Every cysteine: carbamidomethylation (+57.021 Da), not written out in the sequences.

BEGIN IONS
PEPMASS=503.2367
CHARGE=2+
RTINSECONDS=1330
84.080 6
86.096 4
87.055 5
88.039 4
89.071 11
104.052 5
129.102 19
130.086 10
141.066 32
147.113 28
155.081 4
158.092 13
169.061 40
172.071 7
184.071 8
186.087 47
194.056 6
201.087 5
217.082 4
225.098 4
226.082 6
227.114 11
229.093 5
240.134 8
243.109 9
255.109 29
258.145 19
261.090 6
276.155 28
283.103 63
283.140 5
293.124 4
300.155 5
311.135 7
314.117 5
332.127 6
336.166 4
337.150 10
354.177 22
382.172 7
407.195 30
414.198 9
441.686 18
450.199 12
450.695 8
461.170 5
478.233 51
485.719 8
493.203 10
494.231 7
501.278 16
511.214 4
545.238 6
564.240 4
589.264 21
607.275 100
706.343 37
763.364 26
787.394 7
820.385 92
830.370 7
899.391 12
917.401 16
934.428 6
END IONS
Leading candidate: ANGGVEAMEK (near certain, 99%)
Mods: none; Chemical formula: C40H68N12O16S; Mass error: -0.8 ppm; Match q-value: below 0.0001; Species: Prevotella intermedia; Observed mass: 1004.459 Da; Order taken from the database: none
Peak annotations:
m/z 84.08: imm K-17
m/z 87.06: imm N
m/z 104.05: imm M
m/z 129.10: y1-18
m/z 130.09: y1-17
m/z 147.11: y1
m/z 158.09: a2
m/z 169.06: b2-17
m/z 172.07: internal-NG
m/z 186.09: b2
m/z 201.09: internal-EA
m/z 225.10: b3-18
m/z 226.08: b3-17
m/z 229.09: internal-NGG
m/z 243.11: b3
m/z 258.15: y2-18
m/z 261.09: internal-ME
m/z 276.16: y2
m/z 283.10: b4-17
m/z 300.16: internal-VEA
m/z 314.12: internal-EAM-18
m/z 332.13: internal-EAM
m/z 382.17: b5-17
m/z 407.20: y3
m/z 461.17: internal-EAME
m/z 478.23: y4
m/z 494.23: prec-18^2
m/z 511.21: b6-17
m/z 589.26: y5-18
m/z 607.28: y5
m/z 706.34: y6
m/z 763.36: y7
m/z 820.39: y8
m/z 917.40: y9-17
m/z 934.43: y9

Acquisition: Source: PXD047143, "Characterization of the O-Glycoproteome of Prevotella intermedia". Species of origin: Prevotella intermedia ATCC 25611 = DSM 20706. Recorded for this sample: strain: ATCC 25611. Proteolysis: trypsin. Acquisition instrument: Orbitrap Fusion Lumos.